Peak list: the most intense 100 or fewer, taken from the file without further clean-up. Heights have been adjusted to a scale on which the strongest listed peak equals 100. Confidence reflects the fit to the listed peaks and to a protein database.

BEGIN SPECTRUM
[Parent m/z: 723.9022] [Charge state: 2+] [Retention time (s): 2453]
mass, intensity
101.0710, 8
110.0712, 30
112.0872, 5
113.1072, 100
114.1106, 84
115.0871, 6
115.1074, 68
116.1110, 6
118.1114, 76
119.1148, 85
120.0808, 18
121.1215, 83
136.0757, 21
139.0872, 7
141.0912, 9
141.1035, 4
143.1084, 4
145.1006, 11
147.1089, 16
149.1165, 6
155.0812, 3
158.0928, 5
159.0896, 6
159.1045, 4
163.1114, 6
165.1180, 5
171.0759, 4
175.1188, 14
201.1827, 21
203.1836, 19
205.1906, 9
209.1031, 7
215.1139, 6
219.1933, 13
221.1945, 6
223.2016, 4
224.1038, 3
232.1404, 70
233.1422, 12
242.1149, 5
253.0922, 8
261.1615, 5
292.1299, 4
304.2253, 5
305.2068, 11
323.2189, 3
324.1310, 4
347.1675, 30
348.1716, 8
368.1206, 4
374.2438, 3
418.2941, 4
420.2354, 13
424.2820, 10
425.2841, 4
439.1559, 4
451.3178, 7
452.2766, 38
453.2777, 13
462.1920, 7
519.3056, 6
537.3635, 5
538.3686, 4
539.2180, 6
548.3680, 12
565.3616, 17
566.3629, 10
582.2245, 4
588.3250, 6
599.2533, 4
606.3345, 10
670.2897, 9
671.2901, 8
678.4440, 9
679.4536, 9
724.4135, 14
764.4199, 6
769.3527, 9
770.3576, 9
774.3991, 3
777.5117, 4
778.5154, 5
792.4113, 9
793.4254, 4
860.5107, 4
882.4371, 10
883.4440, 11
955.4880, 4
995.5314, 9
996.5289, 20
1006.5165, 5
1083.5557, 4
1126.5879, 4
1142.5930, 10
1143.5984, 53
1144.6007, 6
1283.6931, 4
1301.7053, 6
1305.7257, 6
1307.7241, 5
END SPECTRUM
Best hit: [+304.2054]-FLIVAHDDGR (high, 99%)
Modified residues: an iTRAQ 8-plex tag on the N-terminus | Molecular formula: C58[13C]7H103N18[15N]O18 | Theoretical neutral mass: 1445.7934 Da | Mass error: -2.4 ppm | Share of listed intensity explained: 62% | Backbone bonds with an ion: 9 of 9 | Measured neutral mass: 1445.790 Da | Residues whose order the peaks leave open: none
Fragment assignments:
ion	m/z
y1	175.12
y2	232.14
y3	347.17
y4	462.19
y5	599.25
y6	670.29
y7	769.35
y8	882.44
y9	995.53
b1	452.28
b2	565.36
b3	678.44
b4	777.51
y1-NH3	158.09
y2-NH3	215.11
y5-NH3	582.22
a1	424.28
a2	537.36
internal AHD	324.13
internal HDD	368.12
internal AHDD	439.16
imm(H)	110.07
imm(R-NH3)	112.09
tag reporter	113.11
tag reporter	114.11
tag reporter	115.11
tag reporter	116.11
tag reporter	118.11
tag reporter	119.11
tag reporter	121.12
y2 13C	233.14
y3 13C	348.17
a1 13C	425.28
b1 13C	453.28
b2 13C	566.36
y7 13C	770.36

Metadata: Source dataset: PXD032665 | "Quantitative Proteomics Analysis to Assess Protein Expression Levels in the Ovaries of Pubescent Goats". Origin (species): Capra hircus. Protease for the digest: trypsin. Measurements were performed with Q Exactive HF as the instrument.